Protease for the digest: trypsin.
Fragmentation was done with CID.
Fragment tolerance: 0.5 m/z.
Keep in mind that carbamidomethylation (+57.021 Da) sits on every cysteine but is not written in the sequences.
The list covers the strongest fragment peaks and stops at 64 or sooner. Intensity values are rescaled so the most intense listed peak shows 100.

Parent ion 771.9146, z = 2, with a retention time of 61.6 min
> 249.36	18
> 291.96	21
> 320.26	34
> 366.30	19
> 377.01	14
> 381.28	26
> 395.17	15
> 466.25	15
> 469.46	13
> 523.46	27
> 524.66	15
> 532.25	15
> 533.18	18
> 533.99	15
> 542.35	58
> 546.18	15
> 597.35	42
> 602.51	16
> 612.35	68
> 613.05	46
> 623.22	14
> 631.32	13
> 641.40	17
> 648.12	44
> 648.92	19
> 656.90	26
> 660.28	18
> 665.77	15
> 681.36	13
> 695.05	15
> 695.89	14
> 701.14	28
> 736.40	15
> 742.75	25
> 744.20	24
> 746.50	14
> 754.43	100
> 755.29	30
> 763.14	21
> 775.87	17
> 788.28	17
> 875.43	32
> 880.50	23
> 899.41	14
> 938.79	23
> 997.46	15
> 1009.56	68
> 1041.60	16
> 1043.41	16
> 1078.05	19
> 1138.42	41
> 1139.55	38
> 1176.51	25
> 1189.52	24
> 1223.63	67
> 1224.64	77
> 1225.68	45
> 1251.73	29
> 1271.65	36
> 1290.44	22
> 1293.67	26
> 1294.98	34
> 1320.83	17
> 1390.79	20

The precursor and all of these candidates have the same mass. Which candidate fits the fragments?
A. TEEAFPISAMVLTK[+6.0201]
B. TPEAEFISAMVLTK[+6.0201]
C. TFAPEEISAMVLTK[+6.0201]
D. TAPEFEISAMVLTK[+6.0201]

Selected: C, TFAPEEISAMVLTK[+6.0201]. For the b and y ions, the match counts are 8 for A, 7 for B, 15 for C and 9 for D.

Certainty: almost certain, 99%
Fragment assignments: {"y(11)^2+": 612.35, "y(11)": 1223.63, "y(12)^2+": 648.12, "y(5)": 597.35, "b(12)-H2O": 1271.65, "b(3)": 320.26, "b(8)": 875.43, "b(11)": 1176.51, "precursor-H2O^2+": 763.14, "b(13)": 1390.79, "b(7)": 788.28, "b(5)": 546.18, "y(9)": 997.46, "y(4)": 466.25}